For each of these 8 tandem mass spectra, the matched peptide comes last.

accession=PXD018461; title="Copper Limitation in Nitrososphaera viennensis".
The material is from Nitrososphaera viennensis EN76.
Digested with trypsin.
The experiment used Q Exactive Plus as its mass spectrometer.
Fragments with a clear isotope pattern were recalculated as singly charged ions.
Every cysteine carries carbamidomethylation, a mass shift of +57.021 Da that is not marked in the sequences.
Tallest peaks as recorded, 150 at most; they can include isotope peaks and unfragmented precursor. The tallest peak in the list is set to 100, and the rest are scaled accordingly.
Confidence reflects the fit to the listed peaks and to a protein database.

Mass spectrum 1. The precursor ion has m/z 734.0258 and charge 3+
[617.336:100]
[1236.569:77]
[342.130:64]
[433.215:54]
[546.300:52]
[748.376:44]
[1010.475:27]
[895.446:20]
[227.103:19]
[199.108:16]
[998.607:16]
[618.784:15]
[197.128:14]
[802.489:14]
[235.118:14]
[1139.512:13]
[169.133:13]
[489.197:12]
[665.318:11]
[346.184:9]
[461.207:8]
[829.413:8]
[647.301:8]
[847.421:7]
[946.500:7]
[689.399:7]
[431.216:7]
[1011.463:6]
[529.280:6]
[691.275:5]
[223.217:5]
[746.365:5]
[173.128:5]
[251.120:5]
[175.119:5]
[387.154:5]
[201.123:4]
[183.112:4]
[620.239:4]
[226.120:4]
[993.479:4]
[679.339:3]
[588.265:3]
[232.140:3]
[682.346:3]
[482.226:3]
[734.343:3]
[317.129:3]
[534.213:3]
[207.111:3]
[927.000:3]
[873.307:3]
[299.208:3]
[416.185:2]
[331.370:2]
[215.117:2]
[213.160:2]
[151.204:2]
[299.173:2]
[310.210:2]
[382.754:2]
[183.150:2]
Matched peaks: 175.119 is y1; 232.140 is y2; 346.184 is y3; 433.215 is y4; 546.300 is y5; 617.336 is y6; 748.376 is y7; 895.446 is y8; 1010.475 is y9; 1139.512 is y10; 1236.569 is y11; 618.784 is y11++; 665.318 is b6; 416.185 is y4-NH3; 647.301 is b6-H2O; 746.365 is b7-H2O; 847.421 is b8-H2O; 207.111 is a2; 169.133 is VP-CO internal; 173.128 is VT-CO internal; 183.112 is VT-H2O internal; 197.128 is VP internal; 199.108 is PE-CO internal; 201.123 is VT internal; 213.160 is IV internal; 227.103 is PE internal; 342.130 is PED internal; 431.216 is SETI internal; 489.197 is PEDF internal; 620.239 is PEDFM internal; 691.275 is PEDFMA internal
Peptide: FSSETIVTVPEDFMAISNGR [near certain, 99%]
Explained intensity: 81%
Bond coverage: 12 of 19
Stretches of unproven order: F1-I6, V7-V9

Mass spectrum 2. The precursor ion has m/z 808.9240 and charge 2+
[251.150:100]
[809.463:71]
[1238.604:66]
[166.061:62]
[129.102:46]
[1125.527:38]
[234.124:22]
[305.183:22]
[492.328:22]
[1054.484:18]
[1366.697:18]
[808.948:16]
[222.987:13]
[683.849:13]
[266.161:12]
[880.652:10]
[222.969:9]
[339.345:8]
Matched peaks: 305.183 is y3; 1054.484 is y9; 1125.527 is y10; 1238.604 is y11; 1366.697 is y12; 683.849 is y12++; 251.150 is b2; 492.328 is b4; 129.102 is y1-H2O; 266.161 is HK internal
Peptide: IHKLAWDAFTEGTK [very likely, 90%]
Explained intensity: 63%
Bond coverage: 5 of 13
Stretches of unproven order: I1-H2, W6-E11, G12-K14

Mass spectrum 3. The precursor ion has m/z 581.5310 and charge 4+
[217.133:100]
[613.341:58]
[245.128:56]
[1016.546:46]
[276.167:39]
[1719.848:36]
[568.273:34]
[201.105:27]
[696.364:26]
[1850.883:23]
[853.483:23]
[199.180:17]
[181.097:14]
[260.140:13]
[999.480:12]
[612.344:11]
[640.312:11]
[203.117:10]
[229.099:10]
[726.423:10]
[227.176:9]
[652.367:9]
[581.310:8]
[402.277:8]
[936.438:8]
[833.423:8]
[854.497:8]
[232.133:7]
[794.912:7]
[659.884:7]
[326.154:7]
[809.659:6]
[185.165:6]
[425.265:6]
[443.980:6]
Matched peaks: 276.167 is y2; 568.273 is y4; 696.364 is y5; 833.423 is y6; 1719.848 is y15; 1850.883 is y16; 999.480 is y17++; 229.099 is b2; 326.154 is b3; 640.312 is b17+++; 201.105 is a2
Peptide: MPPFMGGGDMIKEVHKYETR [very likely, 90%]
Explained intensity: 34%
Bond coverage: 9 of 19
Stretches of unproven order: M1-P2, G6-V14, T19-R20

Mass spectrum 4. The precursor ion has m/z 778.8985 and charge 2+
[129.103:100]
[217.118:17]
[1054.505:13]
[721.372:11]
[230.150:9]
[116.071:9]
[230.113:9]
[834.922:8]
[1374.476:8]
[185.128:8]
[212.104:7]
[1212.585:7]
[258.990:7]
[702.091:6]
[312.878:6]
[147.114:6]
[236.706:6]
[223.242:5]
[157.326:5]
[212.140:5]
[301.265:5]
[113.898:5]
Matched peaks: 116.071 is y1; 217.118 is y2; 230.113 is b3; 1054.505 is b10; 1212.585 is b12; 721.372 is b14++; 212.104 is b3-H2O
Peptide: ATGAPHCLFVGTKTP [very likely, 90%]
Explained intensity: 28%
Bond coverage: 5 of 14
Stretches of unproven order: A1-G3, A4-V10, G11-T12

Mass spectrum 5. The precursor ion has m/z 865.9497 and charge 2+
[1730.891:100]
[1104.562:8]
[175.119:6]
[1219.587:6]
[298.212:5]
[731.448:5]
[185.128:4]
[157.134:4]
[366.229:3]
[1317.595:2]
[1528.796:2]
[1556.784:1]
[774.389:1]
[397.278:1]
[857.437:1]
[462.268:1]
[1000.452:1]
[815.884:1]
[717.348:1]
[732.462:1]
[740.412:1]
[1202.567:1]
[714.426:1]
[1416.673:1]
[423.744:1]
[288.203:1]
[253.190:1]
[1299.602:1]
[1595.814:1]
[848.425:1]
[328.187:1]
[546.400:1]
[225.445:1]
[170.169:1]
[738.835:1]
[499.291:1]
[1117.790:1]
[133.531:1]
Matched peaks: 175.119 is y1; 288.203 is y2; 462.268 is y4; 731.448 is y6; 423.744 is y7++; 1104.562 is y9; 1219.587 is y10; 717.348 is y12++; 185.128 is b2; 298.212 is b3; 397.278 is b4; 1000.452 is b9; 1556.784 is b14; 714.426 is y6-NH3; 1202.567 is y10-NH3; 1317.595 is y11-NH3; 1416.673 is y12-NH3; 157.134 is a2; 857.437 is parent-NH3++; 1730.891 is parent; 328.187 is IVD internal
Peptide: AIIVDDEEDIRSSIR [very likely, 90%]
Explained intensity: 93%
Bond coverage: 10 of 14
Stretches of unproven order: A1-I2, I10-R11

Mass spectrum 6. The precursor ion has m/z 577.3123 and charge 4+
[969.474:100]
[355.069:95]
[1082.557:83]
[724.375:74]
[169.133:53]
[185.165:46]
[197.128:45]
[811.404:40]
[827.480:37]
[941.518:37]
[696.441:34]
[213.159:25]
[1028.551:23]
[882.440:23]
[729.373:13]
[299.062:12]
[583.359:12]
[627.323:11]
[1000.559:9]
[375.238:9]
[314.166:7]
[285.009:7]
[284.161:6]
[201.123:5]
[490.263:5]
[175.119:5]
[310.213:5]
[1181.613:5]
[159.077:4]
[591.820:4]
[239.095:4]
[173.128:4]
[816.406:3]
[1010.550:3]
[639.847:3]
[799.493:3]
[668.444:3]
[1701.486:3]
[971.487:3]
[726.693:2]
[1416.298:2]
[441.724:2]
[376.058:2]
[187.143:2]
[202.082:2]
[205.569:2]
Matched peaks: 175.119 is y1; 375.238 is y3; 490.263 is y4; 627.323 is y5; 314.166 is y5++; 724.375 is y6; 811.404 is y7; 882.440 is y8; 441.724 is y8++; 969.474 is y9; 1082.557 is y10; 1181.613 is y11; 639.847 is y12++; 213.159 is b2; 583.359 is b5; 696.441 is b6; 827.480 is b7; 941.518 is b8; 1028.551 is b9; 1010.550 is b9-H2O; 185.165 is a2; 668.444 is a6; 1000.559 is a9; 159.077 is SA internal; 169.133 is PV-CO internal; 173.128 is IS-CO internal; 197.128 is PV internal; 201.123 is IS internal; 202.082 is NS internal; 284.161 is SPV internal; 310.213 is PVI internal
Peptide: VIVRDIMNSPVISASPHDTVR [near certain, 99%]
Explained intensity: 82%
Bond coverage: 16 of 20
Stretches of unproven order: V1-I2, V3-D5, T19-V20

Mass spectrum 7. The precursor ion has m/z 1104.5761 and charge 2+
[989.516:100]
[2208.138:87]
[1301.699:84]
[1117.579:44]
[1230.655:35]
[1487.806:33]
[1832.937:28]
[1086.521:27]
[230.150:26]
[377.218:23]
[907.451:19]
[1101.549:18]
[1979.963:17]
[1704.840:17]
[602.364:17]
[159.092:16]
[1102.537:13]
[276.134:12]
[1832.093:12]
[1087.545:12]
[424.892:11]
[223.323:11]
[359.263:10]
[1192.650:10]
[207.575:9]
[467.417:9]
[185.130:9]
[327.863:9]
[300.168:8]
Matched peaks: 359.263 is y3; 602.364 is y5; 989.516 is y9; 1117.579 is y10; 1230.655 is y11; 1301.699 is y12; 1487.806 is y14; 230.150 is b2; 377.218 is b3; 907.451 is b8; 2208.138 is parent; 185.130 is AI internal; 276.134 is FQ internal; 300.168 is WL internal; 159.092 is W immonium
Peptide: TKFQTDSVAIQGSGWGWLVK [very likely, 90%]
Explained intensity: 72%
Bond coverage: 9 of 19
Stretches of unproven order: T1-K2, Q4-D6, S7-V8, G12-W15, G16-W17, L18-K20

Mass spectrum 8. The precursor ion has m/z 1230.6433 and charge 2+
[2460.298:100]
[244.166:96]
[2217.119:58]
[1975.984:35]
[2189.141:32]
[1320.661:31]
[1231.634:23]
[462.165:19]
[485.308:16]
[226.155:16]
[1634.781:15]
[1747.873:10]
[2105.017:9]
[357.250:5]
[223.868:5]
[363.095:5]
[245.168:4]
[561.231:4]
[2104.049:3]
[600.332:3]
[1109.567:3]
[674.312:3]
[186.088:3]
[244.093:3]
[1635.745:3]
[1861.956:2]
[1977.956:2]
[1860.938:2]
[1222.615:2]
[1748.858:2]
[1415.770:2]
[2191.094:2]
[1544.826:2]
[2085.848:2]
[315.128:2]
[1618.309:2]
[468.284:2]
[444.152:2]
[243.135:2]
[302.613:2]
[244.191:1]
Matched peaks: 244.166 is y2; 357.250 is y3; 485.308 is y4; 600.332 is y5; 363.095 is b3; 462.165 is b4; 561.231 is b5; 674.312 is b6; 1320.661 is b11; 1634.781 is b14; 1747.873 is b15; 1860.938 is b16; 1975.984 is b17; 2104.049 is b18; 2217.119 is b19; 226.155 is y2-H2O; 468.284 is y4-NH3; 444.152 is b4-H2O; 186.088 is GQ internal; 243.135 is EI internal; 244.093 is DQ internal; 315.128 is GQE internal; 245.168 is y2 isotope; 1861.956 is b16 isotope
Peptide: SCDVVLYDRLVGQEIIDQIPK [near certain, 99%]
Explained intensity: 64%
Bond coverage: 11 of 20
Stretches of unproven order: S1-D3, Y7-V11, G12-E14, P20-K21